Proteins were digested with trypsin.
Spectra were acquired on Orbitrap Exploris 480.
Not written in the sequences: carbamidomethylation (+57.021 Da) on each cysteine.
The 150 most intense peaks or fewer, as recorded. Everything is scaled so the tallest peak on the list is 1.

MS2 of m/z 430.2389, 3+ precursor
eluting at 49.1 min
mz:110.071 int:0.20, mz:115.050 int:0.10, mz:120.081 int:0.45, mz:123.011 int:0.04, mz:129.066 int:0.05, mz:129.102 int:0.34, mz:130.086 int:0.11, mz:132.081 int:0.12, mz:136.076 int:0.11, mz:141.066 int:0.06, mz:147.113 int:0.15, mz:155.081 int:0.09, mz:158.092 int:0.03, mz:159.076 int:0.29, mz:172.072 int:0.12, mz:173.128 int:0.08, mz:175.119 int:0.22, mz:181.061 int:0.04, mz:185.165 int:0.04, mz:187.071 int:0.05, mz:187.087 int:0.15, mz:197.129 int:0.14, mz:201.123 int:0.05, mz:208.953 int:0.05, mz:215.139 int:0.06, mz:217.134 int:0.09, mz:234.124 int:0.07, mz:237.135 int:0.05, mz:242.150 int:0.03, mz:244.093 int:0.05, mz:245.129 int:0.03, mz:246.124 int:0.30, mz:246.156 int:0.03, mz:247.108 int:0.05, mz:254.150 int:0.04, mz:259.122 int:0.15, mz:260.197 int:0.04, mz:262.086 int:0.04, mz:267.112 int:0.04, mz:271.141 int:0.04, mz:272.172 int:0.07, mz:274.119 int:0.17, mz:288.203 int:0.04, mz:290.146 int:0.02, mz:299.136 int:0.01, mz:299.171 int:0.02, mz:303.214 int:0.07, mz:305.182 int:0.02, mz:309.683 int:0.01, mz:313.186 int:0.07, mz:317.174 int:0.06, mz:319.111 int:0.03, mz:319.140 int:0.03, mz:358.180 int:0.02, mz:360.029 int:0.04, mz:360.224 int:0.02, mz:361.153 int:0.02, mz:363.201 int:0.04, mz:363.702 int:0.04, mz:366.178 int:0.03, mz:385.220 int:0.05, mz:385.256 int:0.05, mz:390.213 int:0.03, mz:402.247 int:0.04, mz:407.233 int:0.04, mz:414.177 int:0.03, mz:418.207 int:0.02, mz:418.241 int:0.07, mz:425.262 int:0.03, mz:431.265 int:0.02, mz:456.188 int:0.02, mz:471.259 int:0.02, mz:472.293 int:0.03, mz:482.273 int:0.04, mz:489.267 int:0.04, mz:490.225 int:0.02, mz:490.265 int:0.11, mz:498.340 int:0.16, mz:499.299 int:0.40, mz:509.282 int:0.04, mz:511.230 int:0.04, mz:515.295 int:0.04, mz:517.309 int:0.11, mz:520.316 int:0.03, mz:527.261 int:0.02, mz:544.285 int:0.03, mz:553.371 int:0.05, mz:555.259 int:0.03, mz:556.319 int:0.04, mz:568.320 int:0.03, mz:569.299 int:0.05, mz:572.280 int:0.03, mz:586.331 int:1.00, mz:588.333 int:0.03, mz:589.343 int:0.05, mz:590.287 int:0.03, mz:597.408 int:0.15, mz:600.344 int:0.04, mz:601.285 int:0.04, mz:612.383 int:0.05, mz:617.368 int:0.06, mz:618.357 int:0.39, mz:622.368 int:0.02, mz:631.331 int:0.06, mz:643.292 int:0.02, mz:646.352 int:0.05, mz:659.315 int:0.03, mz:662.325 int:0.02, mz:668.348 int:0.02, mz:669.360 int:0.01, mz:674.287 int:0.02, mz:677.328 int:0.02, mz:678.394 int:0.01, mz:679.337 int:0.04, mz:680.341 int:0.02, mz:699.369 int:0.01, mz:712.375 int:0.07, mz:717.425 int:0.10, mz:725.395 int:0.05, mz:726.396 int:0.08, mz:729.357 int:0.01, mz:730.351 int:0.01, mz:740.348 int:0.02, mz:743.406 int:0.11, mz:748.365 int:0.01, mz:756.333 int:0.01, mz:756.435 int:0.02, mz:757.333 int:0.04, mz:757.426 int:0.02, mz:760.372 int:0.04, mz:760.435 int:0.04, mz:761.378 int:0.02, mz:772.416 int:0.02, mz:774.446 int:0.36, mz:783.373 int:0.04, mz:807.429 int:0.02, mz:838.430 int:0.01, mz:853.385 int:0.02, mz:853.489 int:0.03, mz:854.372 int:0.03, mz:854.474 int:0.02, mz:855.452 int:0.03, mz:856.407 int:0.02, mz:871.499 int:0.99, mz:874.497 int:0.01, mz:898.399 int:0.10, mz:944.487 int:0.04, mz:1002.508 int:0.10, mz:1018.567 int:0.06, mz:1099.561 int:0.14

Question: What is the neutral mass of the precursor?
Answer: Computed: 1287.695 Da. Method: (m/z − 1.00728) × 3.

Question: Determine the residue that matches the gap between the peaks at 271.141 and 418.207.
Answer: The distance between the peaks is 147.066, which fits the residue mass of phenylalanine (F), 147.068.

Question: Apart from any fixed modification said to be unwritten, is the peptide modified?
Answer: No, none to report.

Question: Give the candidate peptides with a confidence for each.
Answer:
- VGNFPGVTVDRK (0.99)

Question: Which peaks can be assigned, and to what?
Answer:
m/z 147.113: y1
m/z 303.214: y2
m/z 418.241: y3
m/z 517.309: y4
m/z 618.357: y5
m/z 309.683: y5^2+
m/z 717.425: y6
m/z 774.446: y7
m/z 871.499: y8
m/z 1018.567: y9
m/z 271.141: b3
m/z 418.207: b4
m/z 572.280: b6
m/z 130.086: y1-NH3
m/z 499.299: y4-H2O
m/z 600.344: y5-H2O
m/z 756.435: y7-H2O
m/z 757.426: y7-NH3
m/z 853.489: y8-H2O
m/z 854.474: y8-NH3
m/z 555.259: b6-NH3
m/z 129.102: a2
m/z 390.213: a4
m/z 544.285: a6
m/z 254.150: internal PGV
m/z 319.140: internal GNF
m/z 120.081: imm. F
Likely also present: NM(ox)VLIPR, 2+, precursor 429.75. Ions: y1 175.119, b2 262.086, y2 272.172, b3 361.153, y3 385.256, y4 498.340, y5 597.408